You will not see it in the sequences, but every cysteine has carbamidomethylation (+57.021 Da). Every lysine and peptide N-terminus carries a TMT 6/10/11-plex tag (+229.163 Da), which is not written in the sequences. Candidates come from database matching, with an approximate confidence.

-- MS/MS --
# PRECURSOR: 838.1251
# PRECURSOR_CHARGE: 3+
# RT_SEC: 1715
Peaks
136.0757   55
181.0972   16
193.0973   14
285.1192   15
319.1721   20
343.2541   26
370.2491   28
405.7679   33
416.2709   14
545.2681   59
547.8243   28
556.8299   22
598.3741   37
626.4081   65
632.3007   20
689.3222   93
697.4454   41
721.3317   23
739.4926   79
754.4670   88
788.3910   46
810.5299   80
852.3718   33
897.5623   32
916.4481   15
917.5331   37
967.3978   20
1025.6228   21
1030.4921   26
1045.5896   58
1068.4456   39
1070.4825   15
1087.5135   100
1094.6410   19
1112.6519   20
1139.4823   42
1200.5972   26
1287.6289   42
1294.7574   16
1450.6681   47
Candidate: VSPLLASQSLSIGNQVGSPESGR, probability 0.99
Error: +1.6 ppm
Intensity explained: 53%
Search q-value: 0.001
Peptide ends: one end was not made by the enzyme
Order taken from the database: V1-S2, P3-L4, P19-E20, S21-R23
Assignments: 319.1721: y3, 416.2709: b2, 545.2681: y5, 626.4081: b4, 632.3007: y6, 689.3222: y7, 739.4926: b5, 788.3910: y8, 810.5299: b6, 897.5623: b7, 916.4481: y9, 1025.6228: b8, 1030.4921: y10, 1070.4825: y11-NH3, 1087.5135: y11, 1094.6410: b9-H2O, 1112.6519: b9, 1200.5972: y12, 1287.6289: y13, 1294.7574: b11-H2O

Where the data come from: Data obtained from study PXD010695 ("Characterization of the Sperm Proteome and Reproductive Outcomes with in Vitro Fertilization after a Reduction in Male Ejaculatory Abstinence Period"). Source organism: Homo sapiens. Experimental condition: material: sperm from semen; clinical group: normal. Proteins were cut into peptides with trypsin. Spectra from Orbitrap Fusion, fragmentation method HCD.